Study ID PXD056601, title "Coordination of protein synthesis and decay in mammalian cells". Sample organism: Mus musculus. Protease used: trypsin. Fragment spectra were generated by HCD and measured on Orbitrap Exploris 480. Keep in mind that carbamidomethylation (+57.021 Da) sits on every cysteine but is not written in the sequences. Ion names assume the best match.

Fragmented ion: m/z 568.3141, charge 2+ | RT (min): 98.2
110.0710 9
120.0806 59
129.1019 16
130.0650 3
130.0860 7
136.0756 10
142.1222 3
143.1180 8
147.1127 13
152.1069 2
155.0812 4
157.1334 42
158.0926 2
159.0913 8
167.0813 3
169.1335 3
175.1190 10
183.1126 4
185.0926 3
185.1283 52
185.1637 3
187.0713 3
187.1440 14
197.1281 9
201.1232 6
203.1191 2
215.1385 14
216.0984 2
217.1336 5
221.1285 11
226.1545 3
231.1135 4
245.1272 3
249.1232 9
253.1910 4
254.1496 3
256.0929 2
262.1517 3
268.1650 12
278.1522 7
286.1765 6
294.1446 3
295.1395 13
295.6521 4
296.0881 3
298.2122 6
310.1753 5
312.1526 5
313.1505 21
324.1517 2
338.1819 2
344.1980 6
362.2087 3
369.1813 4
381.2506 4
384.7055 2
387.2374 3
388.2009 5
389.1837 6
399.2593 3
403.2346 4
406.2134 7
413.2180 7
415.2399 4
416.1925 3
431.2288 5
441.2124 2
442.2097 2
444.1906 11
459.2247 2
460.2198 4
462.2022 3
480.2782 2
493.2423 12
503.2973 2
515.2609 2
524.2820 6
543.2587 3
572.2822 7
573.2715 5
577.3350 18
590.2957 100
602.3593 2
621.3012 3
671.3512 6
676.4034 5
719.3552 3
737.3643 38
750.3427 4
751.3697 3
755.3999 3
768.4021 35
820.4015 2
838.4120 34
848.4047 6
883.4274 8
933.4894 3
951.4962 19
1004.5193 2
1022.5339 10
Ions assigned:
120.0806 imm. F
129.1019 y1-H2O
130.0860 y1-NH3
147.1127 y1
157.1334 a2
167.0813 int. PS-H2O
185.0926 int. PS
185.1283 b2
187.1440 int. LT-CO
197.1281 int. LT-H2O
215.1385 int. LT
216.0984 int. SQ
217.1336 int. FP-CO
221.1285 int. TF-CO
231.1135 int. TF-H2O
245.1272 int. FP
249.1232 int. TF
268.1650 int. ALT-H2O
278.1522 y2
286.1765 int. ALT
295.1395 int. PSQ-H2O
295.6521 y5^2
298.2122 b3
313.1505 int. PSQ
344.1980 int. LTF-H2O
362.2087 int. LTF
381.2506 b4-H2O
388.2009 y3-H2O
389.1837 y3-NH3
399.2593 b4
406.2134 y3
444.1906 int. PSQM
460.2198 int. FPSQ
493.2423 y4
572.2822 y5-H2O
573.2715 y5-NH3
590.2957 y5
719.3552 y6-H2O
737.3643 y6
820.4015 y7-H2O
838.4120 y7
933.4894 y8-H2O
951.4962 y8
1004.5193 y9-H2O
1022.5339 y9
Candidate sequences:
1. LALTFPSQMK - 99%
Modifications: none
Error: +2.6 ppm
Share of listed intensity explained: 70%
Backbone bonds with an ion: 9 of 9
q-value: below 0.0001
Taxon: Mus musculus
Order taken from the database: none